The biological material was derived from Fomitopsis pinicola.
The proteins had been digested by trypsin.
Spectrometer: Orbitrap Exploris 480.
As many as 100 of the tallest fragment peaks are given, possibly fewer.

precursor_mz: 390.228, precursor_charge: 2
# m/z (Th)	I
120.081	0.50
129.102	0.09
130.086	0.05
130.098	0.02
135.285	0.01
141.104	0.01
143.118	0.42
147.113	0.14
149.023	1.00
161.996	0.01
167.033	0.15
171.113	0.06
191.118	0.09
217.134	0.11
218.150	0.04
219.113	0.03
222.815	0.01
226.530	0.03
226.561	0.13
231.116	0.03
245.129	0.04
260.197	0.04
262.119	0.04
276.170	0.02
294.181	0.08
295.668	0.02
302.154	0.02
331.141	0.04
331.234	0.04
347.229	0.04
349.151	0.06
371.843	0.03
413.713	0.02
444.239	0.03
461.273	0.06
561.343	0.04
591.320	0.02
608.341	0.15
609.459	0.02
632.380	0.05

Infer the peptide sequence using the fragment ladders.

The 2+ precursor ion, m/z 390.228, has neutral mass 778.441 Da.

We read the y series from the C-terminus, starting from water plus a proton (19.018):
y1 147.113: +128.095 = K
y2 218.150: +71.037 = A
y3 331.234: +113.084 = L/I
y5 561.343: +230.109 = a gap (could be E + T, or M + V, in either order)
y6 632.380: +71.037 = A
MH+ exceeds the last y ion by 147.07, corresponding to F

Together the steps give FA[230.109]LAK, with each open stretch written as its mass. Each L may be isoleucine.

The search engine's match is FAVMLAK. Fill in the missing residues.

230.109 Da is VM, whose residues add up to 230.109.
Calculated mass 778.441 Da; observed 778.441 Da.

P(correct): 0.90
Not ruled out: GLFNSLK via the M+1 peak 0.05
Marked peaks, taking the likeliest candidate: 120.081 (Imm-F), 129.102 (y1-H2O), 130.086 (y1-NH3), 147.113 (y1), 191.118 (a2), 218.150 (y2), 219.113 (b2), 302.154 (AVM internal), 331.234 (y3), 561.343 (y5), 632.380 (y6)